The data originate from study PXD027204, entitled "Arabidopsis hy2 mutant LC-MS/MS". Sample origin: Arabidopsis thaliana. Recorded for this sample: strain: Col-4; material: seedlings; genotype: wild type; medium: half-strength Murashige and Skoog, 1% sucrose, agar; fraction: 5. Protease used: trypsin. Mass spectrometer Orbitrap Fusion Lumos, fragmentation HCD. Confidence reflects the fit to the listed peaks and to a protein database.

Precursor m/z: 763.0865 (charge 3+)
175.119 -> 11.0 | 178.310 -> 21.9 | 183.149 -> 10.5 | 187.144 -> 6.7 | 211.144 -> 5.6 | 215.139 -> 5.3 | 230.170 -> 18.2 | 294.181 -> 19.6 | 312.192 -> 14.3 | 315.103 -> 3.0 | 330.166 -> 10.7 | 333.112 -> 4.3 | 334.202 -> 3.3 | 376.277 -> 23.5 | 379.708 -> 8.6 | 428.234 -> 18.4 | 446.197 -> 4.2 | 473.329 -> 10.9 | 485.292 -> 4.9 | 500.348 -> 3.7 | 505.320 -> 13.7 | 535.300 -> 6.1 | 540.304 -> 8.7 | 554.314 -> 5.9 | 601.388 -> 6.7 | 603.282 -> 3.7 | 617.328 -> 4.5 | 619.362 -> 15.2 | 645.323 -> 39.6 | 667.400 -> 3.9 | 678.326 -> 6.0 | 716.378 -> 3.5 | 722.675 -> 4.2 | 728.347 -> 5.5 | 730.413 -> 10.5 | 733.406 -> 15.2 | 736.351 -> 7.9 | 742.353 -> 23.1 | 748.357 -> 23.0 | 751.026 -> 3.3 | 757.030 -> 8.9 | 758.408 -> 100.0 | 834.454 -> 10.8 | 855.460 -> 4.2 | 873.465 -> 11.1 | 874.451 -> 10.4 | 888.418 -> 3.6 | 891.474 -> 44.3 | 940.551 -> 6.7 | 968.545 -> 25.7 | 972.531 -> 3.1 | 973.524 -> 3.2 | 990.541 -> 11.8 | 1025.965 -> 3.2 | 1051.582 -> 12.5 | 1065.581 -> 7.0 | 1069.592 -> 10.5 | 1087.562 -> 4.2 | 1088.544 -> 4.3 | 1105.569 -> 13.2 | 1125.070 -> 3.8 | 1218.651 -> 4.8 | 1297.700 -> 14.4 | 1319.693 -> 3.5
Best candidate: [+229.1629]-PSAC[+57.0215]LPITIDVGTNNEK[+229.1629]
Est. probability: 99%
PTMs: a TMT 6/10/11-plex tag on the N-terminus, carbamidomethylation on C4 and a TMT 6/10/11-plex tag on K17; Precursor error: +3.6 ppm; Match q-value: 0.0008; Precursor neutral mass: 2286.238 Da; Order not shown by the fragments: P1-A3
Peak identities:
175.119 -> 11.0 <n/a> | 178.310 -> 21.9 <n/a> | 183.149 -> 10.5 <int. LP-CO> | 187.144 -> 6.7 <int. IT-CO> | 211.144 -> 5.6 <int. LP> | 215.139 -> 5.3 <int. IT> | 230.170 -> 18.2 <whole tag> | 294.181 -> 19.6 <int. PIT-H2O> | 312.192 -> 14.3 <int. PIT> | 315.103 -> 3.0 <n/a> | 330.166 -> 10.7 <int. TID> | 333.112 -> 4.3 <n/a> | 334.202 -> 3.3 <n/a> | 376.277 -> 23.5 <y1> | 379.708 -> 8.6 <n/a> | 428.234 -> 18.4 <n/a> | 446.197 -> 4.2 <n/a> | 473.329 -> 10.9 <n/a> | 485.292 -> 4.9 <b3> | 500.348 -> 3.7 <n/a> | 505.320 -> 13.7 <y2> | 535.300 -> 6.1 <n/a> | 540.304 -> 8.7 <int. PITID> | 554.314 -> 5.9 <n/a> | 601.388 -> 6.7 <n/a> | 603.282 -> 3.7 <n/a> | 617.328 -> 4.5 <a4> | 619.362 -> 15.2 <y3> | 645.323 -> 39.6 <b4> | 667.400 -> 3.9 <n/a> | 678.326 -> 6.0 <n/a> | 716.378 -> 3.5 <y4-NH3> | 722.675 -> 4.2 <n/a> | 728.347 -> 5.5 <n/a> | 730.413 -> 10.5 <a5> | 733.406 -> 15.2 <y4> | 736.351 -> 7.9 <n/a> | 742.353 -> 23.1 <n/a> | 748.357 -> 23.0 <n/a> | 751.026 -> 3.3 <n/a> | 757.030 -> 8.9 <n/a> | 758.408 -> 100.0 <b5> | 834.454 -> 10.8 <y5> | 855.460 -> 4.2 <b6> | 873.465 -> 11.1 <y6-H2O> | 874.451 -> 10.4 <y6-NH3> | 888.418 -> 3.6 <n/a> | 891.474 -> 44.3 <y6> | 940.551 -> 6.7 <a7> | 968.545 -> 25.7 <b7> | 972.531 -> 3.1 <y7-H2O> | 973.524 -> 3.2 <y7-NH3> | 990.541 -> 11.8 <y7> | 1025.965 -> 3.2 <n/a> | 1051.582 -> 12.5 <b8-H2O> | 1065.581 -> 7.0 <n/a> | 1069.592 -> 10.5 <b8> | 1087.562 -> 4.2 <y8-H2O> | 1088.544 -> 4.3 <y8-NH3> | 1105.569 -> 13.2 <y8> | 1125.070 -> 3.8 <n/a> | 1218.651 -> 4.8 <y9> | 1297.700 -> 14.4 <b10> | 1319.693 -> 3.5 <y10>